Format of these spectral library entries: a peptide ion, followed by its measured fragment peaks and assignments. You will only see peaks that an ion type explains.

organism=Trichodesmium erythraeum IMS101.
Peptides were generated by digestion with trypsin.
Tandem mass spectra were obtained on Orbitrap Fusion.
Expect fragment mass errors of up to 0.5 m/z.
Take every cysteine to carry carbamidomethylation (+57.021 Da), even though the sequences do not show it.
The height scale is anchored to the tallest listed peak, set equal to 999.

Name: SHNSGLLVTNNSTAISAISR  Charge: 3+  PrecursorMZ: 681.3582
(157.1, 271) = y1-18
(175.1, 321) = y1
(225.1, 246) = b2
(446.2, 233) = y4
(455.3, 205) = b9^2+ or a5
(516.3, 316) = y5-17
(533.3, 984) = y5
(568.2, 183) = a6
(596.3, 669) = b6
(617.6, 313) = y12^2+
(646.4, 653) = y6
(647.3, 227) = y6 M+1
(709.3, 814) = b7
(710.4, 206) = b7 M+1
(717.4, 999) = y7
(718.4, 315) = y7 M+1
(808.4, 328) = b8
(818.5, 472) = y8
(905.5, 288) = y9
(1019.5, 190) = y10
(1234.5, 194) = y12
Chance of being right: 99%